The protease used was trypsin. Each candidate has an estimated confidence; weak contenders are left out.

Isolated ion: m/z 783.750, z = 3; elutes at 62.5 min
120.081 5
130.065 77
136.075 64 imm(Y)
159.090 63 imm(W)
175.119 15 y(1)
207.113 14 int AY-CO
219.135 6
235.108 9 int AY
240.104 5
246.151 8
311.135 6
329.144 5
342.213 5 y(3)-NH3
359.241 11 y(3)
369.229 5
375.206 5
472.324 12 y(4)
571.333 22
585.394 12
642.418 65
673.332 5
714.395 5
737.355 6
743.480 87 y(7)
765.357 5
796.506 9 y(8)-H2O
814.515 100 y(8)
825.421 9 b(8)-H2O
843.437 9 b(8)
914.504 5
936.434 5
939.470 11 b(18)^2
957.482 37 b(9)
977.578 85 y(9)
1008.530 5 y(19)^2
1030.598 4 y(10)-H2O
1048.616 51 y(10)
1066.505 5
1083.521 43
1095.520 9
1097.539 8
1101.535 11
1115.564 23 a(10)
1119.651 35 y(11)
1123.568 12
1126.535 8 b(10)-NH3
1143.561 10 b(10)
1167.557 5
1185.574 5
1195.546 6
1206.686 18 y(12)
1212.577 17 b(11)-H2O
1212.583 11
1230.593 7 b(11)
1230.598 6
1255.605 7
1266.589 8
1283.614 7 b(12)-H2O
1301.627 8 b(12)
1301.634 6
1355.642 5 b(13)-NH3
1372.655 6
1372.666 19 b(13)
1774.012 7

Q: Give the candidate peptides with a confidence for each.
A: YGITHGLTNWSAAYATGLLLAR
ID confidence: very high
Not ruled out: none close

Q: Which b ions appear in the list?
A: b8, b9, b10, b11, b12, b13 and b18.

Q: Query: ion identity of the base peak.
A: The ion y(8) gives the peak at m/z 814.515; it corresponds to the last 8 residues (ATGLLLAR), charge 1+.

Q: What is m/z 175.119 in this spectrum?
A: m/z 175.119, ion y(1), the last residue (R), charge 1+.

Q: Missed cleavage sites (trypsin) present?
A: No site was missed.